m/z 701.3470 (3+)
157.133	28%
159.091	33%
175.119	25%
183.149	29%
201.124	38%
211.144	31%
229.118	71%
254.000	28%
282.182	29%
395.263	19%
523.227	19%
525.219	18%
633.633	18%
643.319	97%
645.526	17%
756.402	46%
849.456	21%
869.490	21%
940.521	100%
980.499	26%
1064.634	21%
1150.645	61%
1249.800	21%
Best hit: QMDDEGYIPIALIASFYR [90%]
Formula: C96H144N22O29S
Monoisotopic mass: 2101.0190 Da
Error: +0.1 ppm
Bond coverage: 6 of 17
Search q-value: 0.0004
Assignments: 175.119 (y1), 183.149 (int(IP-CO)), 211.144 (int(IP)), 282.182 (int(PIA)), 395.263 (int(IPIA)), 643.319 (y5), 756.402 (y6), 869.490 (y7), 940.521 (y8), 1150.645 (y10)

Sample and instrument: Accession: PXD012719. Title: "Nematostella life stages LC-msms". Organism: Nematostella vectensis. For digestion, trypsin was used. MS instrument: Q Exactive. Where isotope peaks gave a fragment's charge, it was converted to its singly charged m/z.